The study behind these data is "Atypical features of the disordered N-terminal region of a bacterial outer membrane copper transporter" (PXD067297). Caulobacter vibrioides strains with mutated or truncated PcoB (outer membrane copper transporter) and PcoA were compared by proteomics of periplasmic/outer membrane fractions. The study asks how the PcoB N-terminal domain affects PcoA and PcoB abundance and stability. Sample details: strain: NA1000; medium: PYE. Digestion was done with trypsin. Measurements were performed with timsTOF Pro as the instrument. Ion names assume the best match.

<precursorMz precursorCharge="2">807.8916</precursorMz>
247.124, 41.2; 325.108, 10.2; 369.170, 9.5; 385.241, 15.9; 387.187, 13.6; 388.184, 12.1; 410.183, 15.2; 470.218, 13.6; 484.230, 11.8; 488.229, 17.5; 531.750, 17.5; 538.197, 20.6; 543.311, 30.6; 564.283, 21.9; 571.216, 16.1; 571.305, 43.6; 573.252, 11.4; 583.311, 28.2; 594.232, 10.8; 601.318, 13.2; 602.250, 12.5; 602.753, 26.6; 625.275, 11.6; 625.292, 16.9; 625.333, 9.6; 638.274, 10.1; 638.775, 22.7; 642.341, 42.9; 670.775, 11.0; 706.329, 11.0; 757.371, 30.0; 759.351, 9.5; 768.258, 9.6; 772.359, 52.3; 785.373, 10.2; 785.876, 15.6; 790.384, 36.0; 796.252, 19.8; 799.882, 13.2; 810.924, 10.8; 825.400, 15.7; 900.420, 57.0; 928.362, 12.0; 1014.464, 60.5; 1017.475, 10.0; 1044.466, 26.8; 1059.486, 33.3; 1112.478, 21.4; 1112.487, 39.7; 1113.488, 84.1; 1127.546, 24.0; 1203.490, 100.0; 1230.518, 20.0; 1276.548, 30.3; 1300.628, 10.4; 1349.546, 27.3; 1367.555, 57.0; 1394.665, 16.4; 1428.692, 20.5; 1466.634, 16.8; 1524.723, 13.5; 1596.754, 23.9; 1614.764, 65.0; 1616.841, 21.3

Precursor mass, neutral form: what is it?
Computed: 1613.769 Da. Method: (m/z − 1.00728) × 2.

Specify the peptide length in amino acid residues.
Peptide length = 14 residues.

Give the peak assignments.
1614.764: parent | 1014.464: y8 | 900.420: y7 | 772.359: y6 | 583.311: b6-H2O | 1127.546: y9 | 564.283: y9^2 | 488.229: b5 | 625.292: y5 | 825.400: b8-H2O | 387.187: b4 | 601.318: b6 | 706.329: y12-NH3^2

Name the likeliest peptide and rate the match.
VSQ(deam)ATLNQFSAEYR
Certainty: 95%

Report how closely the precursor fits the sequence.
Calc. m/z 807.8916, error +0.1 ppm.

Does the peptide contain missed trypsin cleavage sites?
The peptide contains none.

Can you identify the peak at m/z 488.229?
At m/z 488.229 the ion is b5, which denotes the first 5 residues (VSQAT), charge 1+.